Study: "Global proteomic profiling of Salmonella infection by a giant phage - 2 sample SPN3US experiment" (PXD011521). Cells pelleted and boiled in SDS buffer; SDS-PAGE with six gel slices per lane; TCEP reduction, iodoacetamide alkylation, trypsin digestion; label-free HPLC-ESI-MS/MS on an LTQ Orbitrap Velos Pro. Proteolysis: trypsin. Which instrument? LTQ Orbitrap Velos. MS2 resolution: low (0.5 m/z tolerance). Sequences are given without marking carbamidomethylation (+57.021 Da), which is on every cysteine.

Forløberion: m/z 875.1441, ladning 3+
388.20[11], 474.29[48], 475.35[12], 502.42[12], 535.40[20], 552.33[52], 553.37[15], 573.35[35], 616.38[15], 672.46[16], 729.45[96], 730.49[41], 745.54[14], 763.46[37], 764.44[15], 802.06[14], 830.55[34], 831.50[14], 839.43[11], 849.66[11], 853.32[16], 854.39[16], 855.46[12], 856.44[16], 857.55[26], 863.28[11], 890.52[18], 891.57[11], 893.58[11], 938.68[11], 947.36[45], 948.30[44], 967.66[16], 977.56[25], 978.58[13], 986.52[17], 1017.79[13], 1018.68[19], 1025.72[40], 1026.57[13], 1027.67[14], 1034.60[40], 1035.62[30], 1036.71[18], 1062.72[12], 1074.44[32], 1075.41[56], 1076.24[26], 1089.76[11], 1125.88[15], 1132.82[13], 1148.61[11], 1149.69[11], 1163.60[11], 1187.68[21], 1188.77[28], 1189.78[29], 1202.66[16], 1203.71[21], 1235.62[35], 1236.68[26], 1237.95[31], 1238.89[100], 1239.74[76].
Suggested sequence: unidentified